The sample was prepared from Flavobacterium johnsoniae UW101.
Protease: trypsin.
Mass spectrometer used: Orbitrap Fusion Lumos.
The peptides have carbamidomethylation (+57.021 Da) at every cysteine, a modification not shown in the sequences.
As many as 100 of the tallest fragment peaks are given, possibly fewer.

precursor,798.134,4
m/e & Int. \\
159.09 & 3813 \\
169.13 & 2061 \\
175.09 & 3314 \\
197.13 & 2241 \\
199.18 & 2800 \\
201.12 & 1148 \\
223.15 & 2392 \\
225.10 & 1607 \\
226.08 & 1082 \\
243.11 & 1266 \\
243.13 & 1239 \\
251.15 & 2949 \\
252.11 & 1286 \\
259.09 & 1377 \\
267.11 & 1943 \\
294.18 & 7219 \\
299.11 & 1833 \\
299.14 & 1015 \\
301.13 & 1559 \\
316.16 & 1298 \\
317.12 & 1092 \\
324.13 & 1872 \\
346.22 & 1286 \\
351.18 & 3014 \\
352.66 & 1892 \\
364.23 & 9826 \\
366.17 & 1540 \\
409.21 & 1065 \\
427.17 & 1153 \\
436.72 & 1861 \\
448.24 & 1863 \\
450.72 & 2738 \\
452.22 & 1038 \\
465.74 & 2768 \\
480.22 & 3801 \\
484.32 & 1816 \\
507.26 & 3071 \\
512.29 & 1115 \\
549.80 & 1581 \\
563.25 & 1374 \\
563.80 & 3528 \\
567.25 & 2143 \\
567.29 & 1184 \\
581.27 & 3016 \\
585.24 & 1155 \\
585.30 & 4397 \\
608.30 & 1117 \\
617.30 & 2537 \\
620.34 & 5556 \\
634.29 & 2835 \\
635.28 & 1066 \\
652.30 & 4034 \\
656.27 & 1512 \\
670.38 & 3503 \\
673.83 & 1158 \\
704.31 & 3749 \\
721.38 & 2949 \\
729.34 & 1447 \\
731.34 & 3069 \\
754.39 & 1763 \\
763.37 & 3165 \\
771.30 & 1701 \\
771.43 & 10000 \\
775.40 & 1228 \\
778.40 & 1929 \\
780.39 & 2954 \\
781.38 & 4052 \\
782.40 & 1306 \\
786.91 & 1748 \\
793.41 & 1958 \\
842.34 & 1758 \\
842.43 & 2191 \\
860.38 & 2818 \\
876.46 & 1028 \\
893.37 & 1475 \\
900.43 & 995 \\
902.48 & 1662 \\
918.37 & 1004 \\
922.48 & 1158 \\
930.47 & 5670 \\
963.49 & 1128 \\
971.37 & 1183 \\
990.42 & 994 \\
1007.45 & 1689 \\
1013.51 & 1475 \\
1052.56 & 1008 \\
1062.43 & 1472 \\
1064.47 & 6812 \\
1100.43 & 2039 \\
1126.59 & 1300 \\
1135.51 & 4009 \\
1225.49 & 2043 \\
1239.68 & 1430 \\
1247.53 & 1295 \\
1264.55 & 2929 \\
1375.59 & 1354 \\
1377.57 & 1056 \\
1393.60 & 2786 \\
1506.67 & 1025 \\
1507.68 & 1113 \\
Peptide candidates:
  ILHIDSNHPVLW(ox)NQLEEAGFENHADFK (90%)
Modifications: oxidation on W12
Explained intensity: 42%
Source protein: D-isomer specific 2-hydroxyacid dehydrogenase, NAD-binding (Fjoh_0839, A5FLN9)
Observed mass: 3188.507 Da
Assigned peaks:
imm(W)	159.09
a2	199.18
y2	294.18
int HAD	324.13
b3-18	346.22
b3	364.23
y6^2	366.17
y3	409.21
b8^2	465.74
int PVLW(ox)	512.29
b10^2	563.80
y5	617.30
b11^2	620.34
b12^2	721.38
y6	731.34
b7-18	775.40
b13^2	778.40
b7	793.41
b14^2	842.43
y7	860.38
a8	902.48
b8	930.47
b16^2	963.49
y8-17	990.42
y8	1007.45
y9	1064.47
b10	1126.59
y10	1135.51
b11	1239.68
y11-17	1247.53
y11	1264.55
y12-18	1375.59
y12	1393.60
y13	1506.67
y13+i	1507.68